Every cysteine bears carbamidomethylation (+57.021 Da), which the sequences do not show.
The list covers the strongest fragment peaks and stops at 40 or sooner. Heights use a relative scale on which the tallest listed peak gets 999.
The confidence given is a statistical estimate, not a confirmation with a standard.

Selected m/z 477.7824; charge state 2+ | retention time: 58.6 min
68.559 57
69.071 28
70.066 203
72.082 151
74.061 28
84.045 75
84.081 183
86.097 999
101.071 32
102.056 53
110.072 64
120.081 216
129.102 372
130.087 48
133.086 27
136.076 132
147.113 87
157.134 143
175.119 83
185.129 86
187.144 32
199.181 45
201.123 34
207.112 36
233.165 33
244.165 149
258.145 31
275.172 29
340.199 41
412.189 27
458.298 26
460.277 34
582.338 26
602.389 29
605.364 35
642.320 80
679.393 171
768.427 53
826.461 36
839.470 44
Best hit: KFPFFLR
Match confidence: probable
Mass error: +1.6 ppm
Intensity explained: 48%
Observed mass: 953.550 Da
Peak annotations:
* 70.07 = Imm-P
* 84.08 = Imm-K-NH3
* 86.10 = Imm-L/I
* 120.08 = Imm-F
* 175.12 = y1
* 340.20 = y5^2
* 582.34 = y4
* 679.39 = y5
* 826.46 = y6

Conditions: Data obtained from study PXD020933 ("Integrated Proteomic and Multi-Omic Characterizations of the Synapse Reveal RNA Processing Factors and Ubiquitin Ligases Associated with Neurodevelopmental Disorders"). Species listed for the study: Homo sapiens and Mus musculus. Proteolysis: trypsin. Instrument: Q Exactive; fragmentation: HCD.